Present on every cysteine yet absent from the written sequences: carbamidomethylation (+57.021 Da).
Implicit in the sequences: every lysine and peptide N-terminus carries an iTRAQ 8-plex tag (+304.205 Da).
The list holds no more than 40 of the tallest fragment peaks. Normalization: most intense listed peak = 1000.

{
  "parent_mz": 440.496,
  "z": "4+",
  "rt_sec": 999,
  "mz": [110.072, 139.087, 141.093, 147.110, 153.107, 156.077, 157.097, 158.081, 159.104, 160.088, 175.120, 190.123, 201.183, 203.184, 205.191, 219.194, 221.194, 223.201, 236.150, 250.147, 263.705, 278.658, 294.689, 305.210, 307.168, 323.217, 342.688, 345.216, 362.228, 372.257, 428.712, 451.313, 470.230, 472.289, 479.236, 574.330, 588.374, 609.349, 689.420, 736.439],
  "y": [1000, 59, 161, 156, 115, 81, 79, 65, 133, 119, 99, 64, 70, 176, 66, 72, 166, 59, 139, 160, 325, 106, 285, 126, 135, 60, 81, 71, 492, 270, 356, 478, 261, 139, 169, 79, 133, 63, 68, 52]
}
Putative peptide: GHGGAGDTLTHK
ID confidence: 0.99
PTMs: only the fixed ones
Molecular formula: C61[13C]14H123N23[15N]2O23
Monoisotopic mass: 1757.9634 Da
Intensity explained: 58%
Bond coverage: 10 of 11
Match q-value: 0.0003
Order not shown by the fragments: G6-D7
Ions assigned: 110.072 = imm H, 250.147 = b2^2+, 278.658 = b3^2+, 294.689 = y2^2+, 305.210 = whole tag, 307.168 = b4^2+, 342.688 = b5^2+, 345.216 = y3^2+, 362.228 = b1, 428.712 = b7^2+, 451.313 = y1, 470.230 = b8-18^2+, 479.236 = b8^2+, 588.374 = y2, 689.420 = y3

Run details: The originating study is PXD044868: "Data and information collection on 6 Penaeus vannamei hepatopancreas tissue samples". The sample comes from Penaeus vannamei. Conditions of this sample: material: hepatopancreas; treatment: white spot syndrome virus infection; time: 12 h post infection. Digestion: trypsin. Spectra were acquired on Q Exactive HF.